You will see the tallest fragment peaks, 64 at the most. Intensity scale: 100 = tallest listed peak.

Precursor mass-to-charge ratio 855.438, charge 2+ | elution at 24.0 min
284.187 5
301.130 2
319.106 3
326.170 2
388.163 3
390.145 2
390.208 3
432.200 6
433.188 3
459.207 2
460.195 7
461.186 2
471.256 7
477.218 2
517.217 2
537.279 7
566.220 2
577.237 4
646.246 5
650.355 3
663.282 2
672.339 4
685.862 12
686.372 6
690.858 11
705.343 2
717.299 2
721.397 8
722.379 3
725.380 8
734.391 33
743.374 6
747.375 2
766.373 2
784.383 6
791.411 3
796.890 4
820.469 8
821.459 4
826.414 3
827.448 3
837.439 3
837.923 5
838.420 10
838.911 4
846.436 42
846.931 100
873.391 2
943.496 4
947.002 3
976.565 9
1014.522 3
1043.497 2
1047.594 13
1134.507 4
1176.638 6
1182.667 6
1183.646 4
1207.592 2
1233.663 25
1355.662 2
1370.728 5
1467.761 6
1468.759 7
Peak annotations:
390.208 y3
537.279 y4
650.355 y5
721.397 y6
820.469 y7
976.565 y9
1047.594 y10
1176.638 y11
1233.663 y12
1370.728 y13
685.862 y13++
1467.761 y14
734.391 y14++
791.411 y15++
477.218 b4
663.282 b6
725.380 y14-H2O++
459.207 b4-H2O
460.195 b4-NH3
517.217 b5-NH3
646.246 b6-NH3
717.299 b7-NH3
873.391 b9-NH3
1043.497 b11-NH3
846.436 parent-H2O++
846.931 parent-NH3++
1468.759 y14 isotope
First choice: QNPHGEAGVVAIFSQR
Assignment confidence: 99%
Residues whose order the peaks leave open: G8-V9, S14-R16

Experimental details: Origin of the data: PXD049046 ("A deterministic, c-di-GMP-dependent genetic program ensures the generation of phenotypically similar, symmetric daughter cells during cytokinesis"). organism=Myxococcus xanthus. Recorded for this sample: material: cells; treatment: biotin 100 µM and cephalexin 35 µg/ml; time: 4 h; medium: 1% CTT liquid medium; extract: streptavidin enrichment of biotinylated proteins, on-bead tryptic digest. Digestion protease: trypsin. The instrument in this experiment was Orbitrap Exploris 480; ions were fragmented by HCD.